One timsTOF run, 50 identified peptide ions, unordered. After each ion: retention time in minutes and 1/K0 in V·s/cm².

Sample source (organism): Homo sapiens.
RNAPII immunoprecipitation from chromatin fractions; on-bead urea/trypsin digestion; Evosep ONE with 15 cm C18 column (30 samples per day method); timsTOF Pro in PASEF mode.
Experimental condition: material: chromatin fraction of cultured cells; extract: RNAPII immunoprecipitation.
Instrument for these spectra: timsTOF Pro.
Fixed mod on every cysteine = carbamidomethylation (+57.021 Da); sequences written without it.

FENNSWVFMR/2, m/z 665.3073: 31.3 min, 1/K0 0.924
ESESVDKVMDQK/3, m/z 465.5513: 12.1 min, 1/K0 0.745
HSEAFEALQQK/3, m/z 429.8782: 14.5 min, 1/K0 0.746
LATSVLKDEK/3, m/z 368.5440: 12.0 min, 1/K0 0.717
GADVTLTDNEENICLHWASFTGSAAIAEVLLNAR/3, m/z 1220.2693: 42.8 min, 1/K0 1.400
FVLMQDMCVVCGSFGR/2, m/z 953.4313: 38.4 min, 1/K0 1.097
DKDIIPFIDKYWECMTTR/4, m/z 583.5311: 41.1 min, 1/K0 0.815
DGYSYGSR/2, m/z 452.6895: 9.8 min, 1/K0 0.786
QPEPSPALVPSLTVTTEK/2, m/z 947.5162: 30.0 min, 1/K0 1.115
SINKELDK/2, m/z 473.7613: 11.9 min, 1/K0 0.820
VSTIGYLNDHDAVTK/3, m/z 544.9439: 18.9 min, 1/K0 0.777
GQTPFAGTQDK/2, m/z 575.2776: 11.9 min, 1/K0 0.857
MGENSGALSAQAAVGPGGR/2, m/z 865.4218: 17.3 min, 1/K0 1.037
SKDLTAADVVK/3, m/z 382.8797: 13.3 min, 1/K0 0.708
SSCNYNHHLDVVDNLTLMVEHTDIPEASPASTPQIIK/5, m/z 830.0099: 38.0 min, 1/K0 1.039
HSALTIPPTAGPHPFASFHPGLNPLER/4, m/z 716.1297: 29.7 min, 1/K0 0.926
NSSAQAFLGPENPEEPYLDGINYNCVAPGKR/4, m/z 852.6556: 31.4 min, 1/K0 1.010
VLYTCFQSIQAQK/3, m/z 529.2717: 25.2 min, 1/K0 0.794
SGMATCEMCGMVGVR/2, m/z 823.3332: 23.5 min, 1/K0 1.015
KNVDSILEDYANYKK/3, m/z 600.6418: 23.5 min, 1/K0 0.838
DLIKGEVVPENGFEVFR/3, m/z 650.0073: 33.2 min, 1/K0 0.786
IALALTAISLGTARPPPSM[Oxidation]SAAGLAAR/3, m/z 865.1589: 34.6 min, 1/K0 0.984
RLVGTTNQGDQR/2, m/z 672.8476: 6.4 min, 1/K0 0.934
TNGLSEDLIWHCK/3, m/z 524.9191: 25.3 min, 1/K0 0.802
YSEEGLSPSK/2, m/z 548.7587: 11.6 min, 1/K0 0.838
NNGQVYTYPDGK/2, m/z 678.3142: 13.6 min, 1/K0 0.903
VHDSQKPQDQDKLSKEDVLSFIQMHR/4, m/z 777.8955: 25.6 min, 1/K0 0.971
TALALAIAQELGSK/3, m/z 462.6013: 38.3 min, 1/K0 0.789
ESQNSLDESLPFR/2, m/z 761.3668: 27.2 min, 1/K0 0.996
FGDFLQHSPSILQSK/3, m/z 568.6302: 28.8 min, 1/K0 0.797
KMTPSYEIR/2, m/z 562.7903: 13.0 min, 1/K0 0.834
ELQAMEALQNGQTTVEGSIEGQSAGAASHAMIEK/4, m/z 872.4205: 32.0 min, 1/K0 1.068
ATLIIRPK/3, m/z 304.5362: 14.2 min, 1/K0 0.682
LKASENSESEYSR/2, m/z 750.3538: 7.6 min, 1/K0 0.952
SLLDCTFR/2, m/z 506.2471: 25.6 min, 1/K0 0.825
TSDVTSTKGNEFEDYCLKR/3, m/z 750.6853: 17.2 min, 1/K0 0.926
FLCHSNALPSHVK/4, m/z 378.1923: 12.7 min, 1/K0 0.717
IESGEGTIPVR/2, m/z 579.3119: 14.6 min, 1/K0 0.890
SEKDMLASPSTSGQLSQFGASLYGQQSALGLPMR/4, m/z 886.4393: 37.1 min, 1/K0 1.021
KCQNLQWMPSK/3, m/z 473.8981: 17.5 min, 1/K0 0.714
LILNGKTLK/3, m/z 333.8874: 15.7 min, 1/K0 0.731
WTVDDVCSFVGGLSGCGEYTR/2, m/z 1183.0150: 40.9 min, 1/K0 1.215
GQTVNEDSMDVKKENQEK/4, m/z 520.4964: 8.6 min, 1/K0 0.768
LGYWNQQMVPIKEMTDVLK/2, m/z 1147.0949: 38.5 min, 1/K0 1.243
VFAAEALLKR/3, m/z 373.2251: 24.8 min, 1/K0 0.727
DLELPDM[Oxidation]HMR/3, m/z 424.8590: 20.2 min, 1/K0 0.719
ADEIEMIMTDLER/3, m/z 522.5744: 42.4 min, 1/K0 0.802
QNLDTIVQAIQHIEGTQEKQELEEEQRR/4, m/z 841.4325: 35.6 min, 1/K0 1.011
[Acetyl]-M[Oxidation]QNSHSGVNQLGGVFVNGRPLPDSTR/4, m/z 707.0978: 26.7 min, 1/K0 0.912
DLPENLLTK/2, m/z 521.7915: 26.7 min, 1/K0 0.851